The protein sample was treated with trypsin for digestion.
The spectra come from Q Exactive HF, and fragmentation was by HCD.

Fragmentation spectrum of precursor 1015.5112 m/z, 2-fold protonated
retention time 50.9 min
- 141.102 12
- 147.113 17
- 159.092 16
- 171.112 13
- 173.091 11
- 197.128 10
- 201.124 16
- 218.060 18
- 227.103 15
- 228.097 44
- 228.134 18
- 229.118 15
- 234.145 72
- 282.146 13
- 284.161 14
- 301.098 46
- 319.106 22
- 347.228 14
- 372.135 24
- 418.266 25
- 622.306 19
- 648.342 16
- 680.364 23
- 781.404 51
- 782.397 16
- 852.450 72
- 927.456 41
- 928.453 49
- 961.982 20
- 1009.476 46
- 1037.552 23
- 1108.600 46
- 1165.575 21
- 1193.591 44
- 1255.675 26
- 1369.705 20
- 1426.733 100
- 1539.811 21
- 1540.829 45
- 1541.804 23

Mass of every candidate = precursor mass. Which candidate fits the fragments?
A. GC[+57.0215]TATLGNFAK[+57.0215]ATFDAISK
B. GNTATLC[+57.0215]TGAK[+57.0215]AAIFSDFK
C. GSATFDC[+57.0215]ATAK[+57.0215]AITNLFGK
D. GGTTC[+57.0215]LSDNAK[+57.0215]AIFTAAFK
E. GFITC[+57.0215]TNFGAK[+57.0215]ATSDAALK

The answer is GC[+57.0215]TATLGNFAK[+57.0215]ATFDAISK, option A.

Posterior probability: 0.90
Ion assignments:
147.11 y1
171.11 int. LG
173.09 int. TA
201.12 int. IS
218.06 b2
234.15 y2
301.10 b3-H2O
319.11 b3
347.23 y3
372.14 b4-H2O
418.27 y4
680.36 y6
781.40 y7
852.45 y8
1037.55 y9
1108.60 y10
1255.68 y11
1369.71 y12
1426.73 y13
1539.81 y14